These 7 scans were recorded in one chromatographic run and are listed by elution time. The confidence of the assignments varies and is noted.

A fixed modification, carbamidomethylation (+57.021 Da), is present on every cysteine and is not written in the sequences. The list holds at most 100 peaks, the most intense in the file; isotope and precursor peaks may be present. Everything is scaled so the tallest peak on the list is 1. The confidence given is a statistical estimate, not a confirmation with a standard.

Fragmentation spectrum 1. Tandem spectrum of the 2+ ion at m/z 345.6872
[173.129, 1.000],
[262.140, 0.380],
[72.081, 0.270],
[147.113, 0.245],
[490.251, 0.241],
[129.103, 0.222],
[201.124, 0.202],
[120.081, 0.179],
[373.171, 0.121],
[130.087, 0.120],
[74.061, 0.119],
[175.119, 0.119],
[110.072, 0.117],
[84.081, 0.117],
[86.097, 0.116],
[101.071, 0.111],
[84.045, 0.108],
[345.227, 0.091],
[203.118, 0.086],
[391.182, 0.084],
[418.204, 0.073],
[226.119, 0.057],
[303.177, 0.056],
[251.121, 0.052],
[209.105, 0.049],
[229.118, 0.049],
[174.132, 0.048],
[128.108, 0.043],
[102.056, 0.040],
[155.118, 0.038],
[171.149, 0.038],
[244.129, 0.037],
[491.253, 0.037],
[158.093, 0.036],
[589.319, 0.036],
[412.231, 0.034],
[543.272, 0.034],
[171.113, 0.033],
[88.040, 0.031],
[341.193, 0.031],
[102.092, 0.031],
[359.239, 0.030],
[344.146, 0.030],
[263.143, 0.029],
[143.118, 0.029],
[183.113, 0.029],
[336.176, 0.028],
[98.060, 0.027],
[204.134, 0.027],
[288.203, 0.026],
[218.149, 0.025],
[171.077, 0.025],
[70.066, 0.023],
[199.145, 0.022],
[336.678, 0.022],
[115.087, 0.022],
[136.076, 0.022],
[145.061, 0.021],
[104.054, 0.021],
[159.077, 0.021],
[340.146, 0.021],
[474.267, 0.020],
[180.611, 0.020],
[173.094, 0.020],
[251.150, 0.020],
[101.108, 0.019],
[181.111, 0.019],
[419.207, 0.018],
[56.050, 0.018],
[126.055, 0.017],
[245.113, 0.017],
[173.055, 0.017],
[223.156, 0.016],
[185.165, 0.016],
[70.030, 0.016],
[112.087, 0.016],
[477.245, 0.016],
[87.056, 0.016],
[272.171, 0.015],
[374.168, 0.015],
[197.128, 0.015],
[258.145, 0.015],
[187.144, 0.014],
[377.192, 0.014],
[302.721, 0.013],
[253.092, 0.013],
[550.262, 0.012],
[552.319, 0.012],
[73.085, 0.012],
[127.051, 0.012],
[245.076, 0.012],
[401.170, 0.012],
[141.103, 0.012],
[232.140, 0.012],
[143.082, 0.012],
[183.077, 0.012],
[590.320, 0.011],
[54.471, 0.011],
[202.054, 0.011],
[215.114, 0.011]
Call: unknown

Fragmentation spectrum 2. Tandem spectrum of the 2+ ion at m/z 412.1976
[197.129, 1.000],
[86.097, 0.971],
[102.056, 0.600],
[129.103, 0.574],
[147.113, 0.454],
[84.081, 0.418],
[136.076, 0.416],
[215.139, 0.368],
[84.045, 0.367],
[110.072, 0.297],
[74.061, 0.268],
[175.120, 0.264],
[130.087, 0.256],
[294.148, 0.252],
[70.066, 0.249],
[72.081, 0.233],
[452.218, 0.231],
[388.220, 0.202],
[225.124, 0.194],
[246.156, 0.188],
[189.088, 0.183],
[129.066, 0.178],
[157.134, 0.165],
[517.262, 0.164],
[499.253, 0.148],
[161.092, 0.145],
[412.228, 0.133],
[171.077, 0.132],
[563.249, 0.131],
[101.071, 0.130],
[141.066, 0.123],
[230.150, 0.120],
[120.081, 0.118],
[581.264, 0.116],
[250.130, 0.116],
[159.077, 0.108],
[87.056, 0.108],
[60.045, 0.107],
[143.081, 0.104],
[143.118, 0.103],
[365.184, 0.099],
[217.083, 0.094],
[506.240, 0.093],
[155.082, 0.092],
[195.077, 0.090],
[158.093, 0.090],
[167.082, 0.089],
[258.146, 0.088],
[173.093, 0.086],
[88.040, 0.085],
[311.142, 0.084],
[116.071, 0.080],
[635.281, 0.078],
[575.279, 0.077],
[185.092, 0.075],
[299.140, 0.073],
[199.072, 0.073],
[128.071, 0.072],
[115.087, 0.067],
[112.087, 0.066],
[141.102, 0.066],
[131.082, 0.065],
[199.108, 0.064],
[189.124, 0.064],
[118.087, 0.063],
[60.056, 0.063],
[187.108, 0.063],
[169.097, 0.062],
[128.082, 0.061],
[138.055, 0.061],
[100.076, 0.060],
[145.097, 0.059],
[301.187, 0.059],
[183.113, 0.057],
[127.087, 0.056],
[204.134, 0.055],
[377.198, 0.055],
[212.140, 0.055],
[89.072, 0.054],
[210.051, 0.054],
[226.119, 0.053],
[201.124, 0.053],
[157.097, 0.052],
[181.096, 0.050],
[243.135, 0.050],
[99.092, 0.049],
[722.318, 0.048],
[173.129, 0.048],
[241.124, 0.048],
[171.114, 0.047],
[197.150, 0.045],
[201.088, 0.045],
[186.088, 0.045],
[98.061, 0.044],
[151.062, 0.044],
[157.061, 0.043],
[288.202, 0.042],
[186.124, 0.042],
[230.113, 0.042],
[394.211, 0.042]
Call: ELESAM(+15.99)K
Assignment confidence: 85%
Alternative assignments: another sequence or form, 15%
Labelled peaks: 147.113 y1 | 294.148 y2 | 365.184 y3 | 452.218 y4 | 581.264 y5 | 243.135 b2 | 129.103 y1-H2O | 130.087 y1-NH3 | 230.150 y2-CH4SO | 301.187 y3-CH4SO | 388.220 y4-CH4SO | 517.262 y5-CH4SO | 563.249 y5-H2O | 225.124 b2-H2O | 102.056 a1 | 215.139 a2 | 60.045 imm. S | 84.045 imm. E-H2O | 84.081 imm. K-NH3 | 86.097 imm. L/I

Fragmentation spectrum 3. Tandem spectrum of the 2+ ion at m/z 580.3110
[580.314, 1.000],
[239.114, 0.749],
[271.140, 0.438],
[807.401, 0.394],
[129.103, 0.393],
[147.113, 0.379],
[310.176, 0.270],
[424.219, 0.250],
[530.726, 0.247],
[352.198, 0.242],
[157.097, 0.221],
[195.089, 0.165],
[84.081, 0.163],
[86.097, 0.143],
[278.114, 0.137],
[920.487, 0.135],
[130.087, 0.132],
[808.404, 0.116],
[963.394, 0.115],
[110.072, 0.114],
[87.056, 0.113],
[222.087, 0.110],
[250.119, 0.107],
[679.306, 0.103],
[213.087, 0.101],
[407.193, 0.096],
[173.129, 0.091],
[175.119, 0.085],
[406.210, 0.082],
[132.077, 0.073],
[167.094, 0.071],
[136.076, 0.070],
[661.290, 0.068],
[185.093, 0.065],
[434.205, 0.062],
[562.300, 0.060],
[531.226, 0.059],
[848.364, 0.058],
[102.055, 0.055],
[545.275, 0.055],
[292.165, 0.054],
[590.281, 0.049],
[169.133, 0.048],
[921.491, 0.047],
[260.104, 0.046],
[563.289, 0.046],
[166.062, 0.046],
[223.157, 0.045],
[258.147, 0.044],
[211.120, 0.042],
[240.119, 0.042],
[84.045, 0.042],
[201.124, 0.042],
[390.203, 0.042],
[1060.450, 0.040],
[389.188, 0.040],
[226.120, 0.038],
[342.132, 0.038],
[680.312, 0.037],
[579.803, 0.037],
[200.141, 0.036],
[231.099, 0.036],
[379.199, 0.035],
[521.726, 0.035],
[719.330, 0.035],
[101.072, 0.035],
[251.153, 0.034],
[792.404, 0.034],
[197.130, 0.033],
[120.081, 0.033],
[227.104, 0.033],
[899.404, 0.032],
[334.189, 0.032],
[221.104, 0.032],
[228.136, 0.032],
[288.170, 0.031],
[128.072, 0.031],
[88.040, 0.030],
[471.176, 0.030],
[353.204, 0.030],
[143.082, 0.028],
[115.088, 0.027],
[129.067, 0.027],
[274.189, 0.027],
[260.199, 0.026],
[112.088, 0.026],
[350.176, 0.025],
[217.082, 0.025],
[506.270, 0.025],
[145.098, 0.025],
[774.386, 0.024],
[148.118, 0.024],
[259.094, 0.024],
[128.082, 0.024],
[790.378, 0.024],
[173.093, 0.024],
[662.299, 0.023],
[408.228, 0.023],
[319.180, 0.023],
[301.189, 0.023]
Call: no confident match

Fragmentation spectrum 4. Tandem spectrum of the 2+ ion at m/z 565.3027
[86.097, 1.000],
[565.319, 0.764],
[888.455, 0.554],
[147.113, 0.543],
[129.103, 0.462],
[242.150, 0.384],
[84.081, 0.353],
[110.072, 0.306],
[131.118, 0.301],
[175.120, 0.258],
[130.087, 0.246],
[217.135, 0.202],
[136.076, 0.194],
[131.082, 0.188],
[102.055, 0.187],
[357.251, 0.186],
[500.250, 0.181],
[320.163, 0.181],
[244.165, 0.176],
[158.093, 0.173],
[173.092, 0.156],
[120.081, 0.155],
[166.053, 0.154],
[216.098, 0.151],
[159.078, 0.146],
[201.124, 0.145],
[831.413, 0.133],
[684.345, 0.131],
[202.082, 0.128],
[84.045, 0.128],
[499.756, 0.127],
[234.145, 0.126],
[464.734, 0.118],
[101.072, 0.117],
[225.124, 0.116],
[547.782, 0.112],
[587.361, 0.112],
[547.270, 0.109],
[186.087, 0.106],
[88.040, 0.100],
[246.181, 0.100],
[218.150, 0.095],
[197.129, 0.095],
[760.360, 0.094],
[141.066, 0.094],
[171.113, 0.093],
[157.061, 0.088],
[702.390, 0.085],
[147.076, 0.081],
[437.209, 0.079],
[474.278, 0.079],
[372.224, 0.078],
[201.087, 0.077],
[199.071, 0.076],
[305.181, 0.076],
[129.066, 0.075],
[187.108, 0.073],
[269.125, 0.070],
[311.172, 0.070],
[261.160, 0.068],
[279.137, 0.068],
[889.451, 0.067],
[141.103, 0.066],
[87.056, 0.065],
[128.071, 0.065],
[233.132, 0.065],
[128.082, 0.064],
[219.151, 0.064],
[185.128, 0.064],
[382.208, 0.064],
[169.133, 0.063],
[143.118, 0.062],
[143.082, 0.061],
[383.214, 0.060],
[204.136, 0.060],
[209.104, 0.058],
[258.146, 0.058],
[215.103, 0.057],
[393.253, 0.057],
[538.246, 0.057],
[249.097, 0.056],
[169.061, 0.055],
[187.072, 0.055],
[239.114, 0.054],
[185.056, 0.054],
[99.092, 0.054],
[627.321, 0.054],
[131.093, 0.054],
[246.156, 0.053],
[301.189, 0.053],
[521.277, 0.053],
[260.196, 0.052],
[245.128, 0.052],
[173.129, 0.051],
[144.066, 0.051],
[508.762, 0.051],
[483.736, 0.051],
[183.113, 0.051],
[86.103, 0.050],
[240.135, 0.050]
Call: LQGEDLNGRK
Assignment confidence: 95%
Labelled peaks: 147.113 y1 | 474.278 y4 | 587.361 y5 | 702.390 y6 | 888.455 y8 | 508.762 y9^2 | 242.150 b2 | 129.103 y1-H2O | 130.087 y1-NH3 | 499.756 y9-H2O^2 | 500.250 y9-NH3^2 | 225.124 b2-NH3 | 483.736 b9-NH3^2 | 84.045 imm. E-H2O | 84.081 imm. K-NH3 | 86.097 imm. L/I | 87.056 imm. N | 88.040 imm. D | 101.072 imm. Q | 102.055 imm. E | 889.451 y8+i

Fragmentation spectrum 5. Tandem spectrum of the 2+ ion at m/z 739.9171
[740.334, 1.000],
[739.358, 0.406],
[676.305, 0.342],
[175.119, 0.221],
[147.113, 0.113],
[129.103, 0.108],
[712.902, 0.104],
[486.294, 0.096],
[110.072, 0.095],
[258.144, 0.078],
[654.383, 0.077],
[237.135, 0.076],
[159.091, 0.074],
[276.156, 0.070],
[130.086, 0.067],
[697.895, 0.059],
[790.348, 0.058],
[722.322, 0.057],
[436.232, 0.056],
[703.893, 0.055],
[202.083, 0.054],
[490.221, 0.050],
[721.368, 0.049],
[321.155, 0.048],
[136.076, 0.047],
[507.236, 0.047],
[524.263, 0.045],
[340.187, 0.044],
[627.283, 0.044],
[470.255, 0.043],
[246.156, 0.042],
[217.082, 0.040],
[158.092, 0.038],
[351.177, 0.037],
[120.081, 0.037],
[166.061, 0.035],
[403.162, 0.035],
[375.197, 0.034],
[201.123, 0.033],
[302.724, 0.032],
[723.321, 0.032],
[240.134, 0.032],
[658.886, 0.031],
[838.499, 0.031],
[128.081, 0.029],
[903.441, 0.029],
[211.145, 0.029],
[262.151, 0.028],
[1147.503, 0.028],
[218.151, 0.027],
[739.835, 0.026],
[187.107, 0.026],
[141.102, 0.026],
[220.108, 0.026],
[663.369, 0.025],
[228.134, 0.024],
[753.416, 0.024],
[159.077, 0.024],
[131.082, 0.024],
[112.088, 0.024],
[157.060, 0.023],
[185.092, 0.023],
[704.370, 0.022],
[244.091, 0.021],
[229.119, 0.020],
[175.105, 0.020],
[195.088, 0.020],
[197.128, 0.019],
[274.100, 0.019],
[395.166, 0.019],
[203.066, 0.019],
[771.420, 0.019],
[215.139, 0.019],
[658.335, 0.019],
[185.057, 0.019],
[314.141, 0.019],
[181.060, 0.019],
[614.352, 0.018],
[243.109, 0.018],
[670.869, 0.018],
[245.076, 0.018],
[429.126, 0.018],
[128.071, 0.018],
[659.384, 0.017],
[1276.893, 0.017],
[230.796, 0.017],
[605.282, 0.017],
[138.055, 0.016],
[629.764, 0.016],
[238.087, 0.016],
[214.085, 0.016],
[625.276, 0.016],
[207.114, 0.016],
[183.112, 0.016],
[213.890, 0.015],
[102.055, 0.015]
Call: no reliable match

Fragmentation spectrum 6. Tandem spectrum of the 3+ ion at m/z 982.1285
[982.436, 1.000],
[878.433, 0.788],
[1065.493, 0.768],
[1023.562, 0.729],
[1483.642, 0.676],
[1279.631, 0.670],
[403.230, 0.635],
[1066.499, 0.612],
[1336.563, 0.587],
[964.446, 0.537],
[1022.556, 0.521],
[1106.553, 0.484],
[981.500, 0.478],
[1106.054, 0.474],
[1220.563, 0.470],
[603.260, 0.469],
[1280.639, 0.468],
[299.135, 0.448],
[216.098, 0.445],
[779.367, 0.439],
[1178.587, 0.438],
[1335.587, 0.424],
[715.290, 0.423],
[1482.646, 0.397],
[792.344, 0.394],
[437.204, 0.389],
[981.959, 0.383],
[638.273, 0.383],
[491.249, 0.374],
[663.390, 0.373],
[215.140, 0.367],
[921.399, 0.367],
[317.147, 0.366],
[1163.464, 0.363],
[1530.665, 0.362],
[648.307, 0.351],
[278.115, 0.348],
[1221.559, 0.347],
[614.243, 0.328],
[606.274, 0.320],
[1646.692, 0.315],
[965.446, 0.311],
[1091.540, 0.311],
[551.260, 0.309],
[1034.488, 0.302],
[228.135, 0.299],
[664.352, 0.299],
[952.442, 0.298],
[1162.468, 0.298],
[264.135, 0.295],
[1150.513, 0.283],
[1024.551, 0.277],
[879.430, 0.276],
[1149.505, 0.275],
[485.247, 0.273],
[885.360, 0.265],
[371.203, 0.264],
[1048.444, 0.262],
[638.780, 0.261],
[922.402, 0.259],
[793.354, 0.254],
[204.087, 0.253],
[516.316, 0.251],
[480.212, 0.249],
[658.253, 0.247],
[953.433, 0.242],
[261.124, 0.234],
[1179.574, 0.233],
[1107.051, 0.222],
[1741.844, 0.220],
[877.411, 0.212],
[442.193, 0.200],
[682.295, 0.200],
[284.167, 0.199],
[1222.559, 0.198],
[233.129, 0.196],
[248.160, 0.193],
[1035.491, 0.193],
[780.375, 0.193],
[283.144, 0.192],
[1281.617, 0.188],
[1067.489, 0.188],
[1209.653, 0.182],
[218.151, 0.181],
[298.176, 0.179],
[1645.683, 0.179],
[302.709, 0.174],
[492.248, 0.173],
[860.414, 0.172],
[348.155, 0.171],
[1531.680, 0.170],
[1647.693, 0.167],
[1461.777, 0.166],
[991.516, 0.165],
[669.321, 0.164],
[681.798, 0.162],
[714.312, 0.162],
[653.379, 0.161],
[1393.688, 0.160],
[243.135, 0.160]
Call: unknown

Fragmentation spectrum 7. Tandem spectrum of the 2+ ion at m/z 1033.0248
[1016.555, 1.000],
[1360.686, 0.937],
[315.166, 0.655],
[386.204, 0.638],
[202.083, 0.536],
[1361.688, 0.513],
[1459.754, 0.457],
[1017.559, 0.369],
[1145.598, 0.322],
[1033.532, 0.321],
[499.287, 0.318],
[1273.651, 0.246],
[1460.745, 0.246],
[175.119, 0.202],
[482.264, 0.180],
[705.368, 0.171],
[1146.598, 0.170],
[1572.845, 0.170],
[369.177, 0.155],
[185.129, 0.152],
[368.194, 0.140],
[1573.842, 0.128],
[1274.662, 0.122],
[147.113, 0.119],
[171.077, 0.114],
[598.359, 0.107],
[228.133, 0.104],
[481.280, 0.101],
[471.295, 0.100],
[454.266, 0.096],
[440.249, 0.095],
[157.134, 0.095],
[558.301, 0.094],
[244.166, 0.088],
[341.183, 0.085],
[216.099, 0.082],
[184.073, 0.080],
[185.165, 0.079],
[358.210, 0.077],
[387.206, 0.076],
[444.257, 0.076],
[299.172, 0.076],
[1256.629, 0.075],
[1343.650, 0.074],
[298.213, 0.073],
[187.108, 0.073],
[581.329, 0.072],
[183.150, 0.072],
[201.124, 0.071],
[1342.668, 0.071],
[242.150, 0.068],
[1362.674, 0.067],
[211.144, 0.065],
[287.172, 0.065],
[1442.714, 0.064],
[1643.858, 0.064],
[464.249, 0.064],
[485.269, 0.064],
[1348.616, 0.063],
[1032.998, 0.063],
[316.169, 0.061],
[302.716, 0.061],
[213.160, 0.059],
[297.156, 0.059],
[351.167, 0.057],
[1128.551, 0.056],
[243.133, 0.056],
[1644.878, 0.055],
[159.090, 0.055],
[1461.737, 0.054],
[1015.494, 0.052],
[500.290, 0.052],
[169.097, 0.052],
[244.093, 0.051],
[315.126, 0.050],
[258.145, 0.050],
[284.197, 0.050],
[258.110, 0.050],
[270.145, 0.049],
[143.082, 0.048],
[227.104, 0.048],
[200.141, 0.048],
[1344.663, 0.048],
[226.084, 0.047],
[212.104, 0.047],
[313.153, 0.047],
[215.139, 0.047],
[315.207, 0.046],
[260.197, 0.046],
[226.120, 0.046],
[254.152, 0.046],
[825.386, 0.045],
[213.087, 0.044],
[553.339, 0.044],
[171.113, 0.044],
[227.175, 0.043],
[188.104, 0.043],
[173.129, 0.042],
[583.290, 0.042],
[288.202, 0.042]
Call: unassigned

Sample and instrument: Species in the dataset: Caenorhabditis elegans and Homo sapiens. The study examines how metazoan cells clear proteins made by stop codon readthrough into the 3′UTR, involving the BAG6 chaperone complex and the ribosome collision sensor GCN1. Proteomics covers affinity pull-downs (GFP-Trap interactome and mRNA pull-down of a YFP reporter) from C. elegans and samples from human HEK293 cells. The protein sample was treated with trypsin for digestion. Instrument used: Q Exactive HF. Fragmentation used: HCD.